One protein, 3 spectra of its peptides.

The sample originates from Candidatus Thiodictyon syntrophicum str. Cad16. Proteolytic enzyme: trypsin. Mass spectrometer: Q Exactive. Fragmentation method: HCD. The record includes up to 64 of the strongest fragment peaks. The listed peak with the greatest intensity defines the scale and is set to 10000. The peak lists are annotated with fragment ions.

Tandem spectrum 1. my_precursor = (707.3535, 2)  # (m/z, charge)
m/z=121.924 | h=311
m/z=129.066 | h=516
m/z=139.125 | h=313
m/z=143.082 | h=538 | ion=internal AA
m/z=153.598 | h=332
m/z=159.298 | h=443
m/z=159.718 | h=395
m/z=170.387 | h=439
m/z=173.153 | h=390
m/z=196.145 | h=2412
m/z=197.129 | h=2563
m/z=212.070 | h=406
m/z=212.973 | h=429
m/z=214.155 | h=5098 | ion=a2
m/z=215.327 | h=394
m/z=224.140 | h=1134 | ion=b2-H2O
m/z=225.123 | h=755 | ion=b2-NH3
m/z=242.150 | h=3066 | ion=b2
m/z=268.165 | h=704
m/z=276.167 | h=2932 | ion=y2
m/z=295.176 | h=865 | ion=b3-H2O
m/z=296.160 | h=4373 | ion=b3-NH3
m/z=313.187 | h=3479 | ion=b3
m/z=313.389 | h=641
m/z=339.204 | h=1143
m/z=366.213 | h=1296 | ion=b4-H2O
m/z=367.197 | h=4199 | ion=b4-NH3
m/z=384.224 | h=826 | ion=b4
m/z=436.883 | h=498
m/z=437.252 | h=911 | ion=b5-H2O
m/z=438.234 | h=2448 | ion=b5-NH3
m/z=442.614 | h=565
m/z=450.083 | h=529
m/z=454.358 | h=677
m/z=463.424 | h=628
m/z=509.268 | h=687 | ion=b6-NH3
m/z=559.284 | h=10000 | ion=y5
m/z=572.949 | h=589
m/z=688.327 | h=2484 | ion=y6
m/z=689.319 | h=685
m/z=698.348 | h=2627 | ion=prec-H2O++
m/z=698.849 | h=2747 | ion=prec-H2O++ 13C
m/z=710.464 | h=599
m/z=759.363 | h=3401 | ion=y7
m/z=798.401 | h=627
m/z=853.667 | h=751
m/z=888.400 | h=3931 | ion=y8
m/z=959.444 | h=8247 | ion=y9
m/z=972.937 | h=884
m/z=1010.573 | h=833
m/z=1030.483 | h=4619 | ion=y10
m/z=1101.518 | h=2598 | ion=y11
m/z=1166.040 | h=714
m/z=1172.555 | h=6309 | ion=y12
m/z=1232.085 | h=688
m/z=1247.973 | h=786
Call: QLAAAAEAEPGETR
Estimated confidence: firm

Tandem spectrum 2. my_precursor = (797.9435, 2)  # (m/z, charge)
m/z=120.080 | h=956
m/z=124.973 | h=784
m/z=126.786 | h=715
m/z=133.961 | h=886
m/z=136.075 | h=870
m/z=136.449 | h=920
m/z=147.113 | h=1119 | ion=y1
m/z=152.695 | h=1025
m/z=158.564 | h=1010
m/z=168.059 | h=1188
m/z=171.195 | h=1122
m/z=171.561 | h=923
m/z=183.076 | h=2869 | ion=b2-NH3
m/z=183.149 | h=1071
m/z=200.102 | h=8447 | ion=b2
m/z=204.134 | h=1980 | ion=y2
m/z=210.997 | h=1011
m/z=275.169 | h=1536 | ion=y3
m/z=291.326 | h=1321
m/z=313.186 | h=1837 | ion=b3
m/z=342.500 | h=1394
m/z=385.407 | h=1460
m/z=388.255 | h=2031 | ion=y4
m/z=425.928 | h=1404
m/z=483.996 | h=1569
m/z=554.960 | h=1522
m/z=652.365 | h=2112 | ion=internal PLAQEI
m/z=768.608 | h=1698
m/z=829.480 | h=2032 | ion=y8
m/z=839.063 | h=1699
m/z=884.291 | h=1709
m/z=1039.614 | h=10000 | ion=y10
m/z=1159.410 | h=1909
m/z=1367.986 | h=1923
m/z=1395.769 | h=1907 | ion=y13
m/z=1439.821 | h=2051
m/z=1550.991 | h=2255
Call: AQLENPLAQEILAGK
Estimated confidence: firm

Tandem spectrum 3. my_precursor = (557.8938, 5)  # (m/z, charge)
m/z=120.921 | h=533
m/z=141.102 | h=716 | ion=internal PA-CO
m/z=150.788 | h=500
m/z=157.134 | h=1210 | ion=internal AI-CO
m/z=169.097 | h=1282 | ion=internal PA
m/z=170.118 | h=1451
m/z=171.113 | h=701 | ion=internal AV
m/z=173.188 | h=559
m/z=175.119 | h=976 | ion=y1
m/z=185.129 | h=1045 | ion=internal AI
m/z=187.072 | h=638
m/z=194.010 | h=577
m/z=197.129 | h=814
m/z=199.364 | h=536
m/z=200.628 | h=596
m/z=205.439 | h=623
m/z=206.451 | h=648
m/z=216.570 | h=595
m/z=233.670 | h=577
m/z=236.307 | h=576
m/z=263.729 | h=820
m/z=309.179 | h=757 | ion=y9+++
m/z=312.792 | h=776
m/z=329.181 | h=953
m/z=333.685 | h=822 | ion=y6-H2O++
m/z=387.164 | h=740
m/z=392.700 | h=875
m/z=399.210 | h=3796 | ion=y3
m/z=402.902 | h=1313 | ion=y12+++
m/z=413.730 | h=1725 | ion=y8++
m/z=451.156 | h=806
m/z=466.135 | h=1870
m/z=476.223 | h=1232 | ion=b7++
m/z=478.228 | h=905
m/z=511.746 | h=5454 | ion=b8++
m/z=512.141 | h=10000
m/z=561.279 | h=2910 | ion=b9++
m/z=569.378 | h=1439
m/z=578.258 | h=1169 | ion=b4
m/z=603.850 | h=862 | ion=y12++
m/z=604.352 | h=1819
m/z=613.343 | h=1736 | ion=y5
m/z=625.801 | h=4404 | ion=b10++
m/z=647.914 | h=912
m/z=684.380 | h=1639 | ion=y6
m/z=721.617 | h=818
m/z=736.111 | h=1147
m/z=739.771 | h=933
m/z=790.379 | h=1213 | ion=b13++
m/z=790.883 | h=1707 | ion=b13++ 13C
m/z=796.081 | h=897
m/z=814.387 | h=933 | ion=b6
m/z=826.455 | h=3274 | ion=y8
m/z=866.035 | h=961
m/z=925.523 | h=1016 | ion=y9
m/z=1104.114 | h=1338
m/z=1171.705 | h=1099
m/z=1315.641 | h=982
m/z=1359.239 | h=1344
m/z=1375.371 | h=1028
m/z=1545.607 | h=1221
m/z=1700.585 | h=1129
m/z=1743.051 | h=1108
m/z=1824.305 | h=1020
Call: ERYEVHHAVEITDPAIVAAATLSHR
Estimated confidence: firm

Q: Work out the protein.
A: Chaperone protein ClpB (clpB, A0A2K8U632).

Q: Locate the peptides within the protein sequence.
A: ERYEVHHAVEITDPAIVAAATLSHR (356-380), QLAAAAEAEPGETR (513-526), AQLENPLAQEILAGK (824-838).

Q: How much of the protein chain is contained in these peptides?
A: They cover 6% of the protein, 54 of its 866 residues.